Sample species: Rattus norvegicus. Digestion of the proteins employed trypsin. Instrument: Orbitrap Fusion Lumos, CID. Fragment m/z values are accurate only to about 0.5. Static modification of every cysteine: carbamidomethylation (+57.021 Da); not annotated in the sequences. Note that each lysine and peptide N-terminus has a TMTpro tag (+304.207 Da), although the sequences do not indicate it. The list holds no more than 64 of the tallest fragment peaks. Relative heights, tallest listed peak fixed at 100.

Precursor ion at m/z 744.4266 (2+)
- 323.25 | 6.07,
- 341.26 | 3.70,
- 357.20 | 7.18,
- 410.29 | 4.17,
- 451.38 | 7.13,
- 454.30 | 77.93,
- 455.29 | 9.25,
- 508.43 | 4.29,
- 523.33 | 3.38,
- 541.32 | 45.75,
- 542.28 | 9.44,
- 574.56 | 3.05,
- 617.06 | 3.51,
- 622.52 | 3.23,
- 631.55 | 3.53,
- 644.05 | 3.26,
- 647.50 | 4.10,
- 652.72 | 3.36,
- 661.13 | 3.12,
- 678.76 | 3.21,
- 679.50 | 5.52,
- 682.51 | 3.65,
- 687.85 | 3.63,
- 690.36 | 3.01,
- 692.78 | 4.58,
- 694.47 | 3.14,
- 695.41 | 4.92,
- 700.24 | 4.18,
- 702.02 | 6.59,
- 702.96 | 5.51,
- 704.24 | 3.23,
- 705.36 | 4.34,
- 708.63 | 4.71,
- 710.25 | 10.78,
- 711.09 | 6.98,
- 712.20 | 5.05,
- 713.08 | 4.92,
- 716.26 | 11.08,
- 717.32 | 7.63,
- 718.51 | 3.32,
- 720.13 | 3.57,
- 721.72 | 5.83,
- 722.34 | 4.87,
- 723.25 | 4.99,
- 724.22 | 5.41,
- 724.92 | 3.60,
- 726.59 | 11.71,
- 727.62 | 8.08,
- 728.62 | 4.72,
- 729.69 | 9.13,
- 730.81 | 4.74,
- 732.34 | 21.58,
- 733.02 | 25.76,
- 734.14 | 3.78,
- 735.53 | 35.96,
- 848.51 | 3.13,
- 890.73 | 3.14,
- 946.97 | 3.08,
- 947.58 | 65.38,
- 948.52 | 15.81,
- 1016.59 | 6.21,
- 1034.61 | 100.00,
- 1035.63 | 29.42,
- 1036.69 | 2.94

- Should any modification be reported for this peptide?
  None to report.

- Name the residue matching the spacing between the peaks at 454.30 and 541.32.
  Between the peaks lies a gap of 87.02, matching serine (S), for which the residue mass is 87.03.

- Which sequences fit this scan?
  1. ILMDAVSPPQI	high, 90%

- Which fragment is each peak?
  357.20 = y3; 454.30 = y4; 455.29 = y4 isotope; 523.33 = y5-H2O; 541.32 = y5; 542.28 = y5 isotope; 694.47 = y7-NH3; 735.53 = p-H2O++; 848.51 = b5; 947.58 = b6; 948.52 = b6 isotope; 1016.59 = b7-H2O; 1034.61 = b7; 1035.63 = b7 isotope

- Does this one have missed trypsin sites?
  Missed cleavages: none.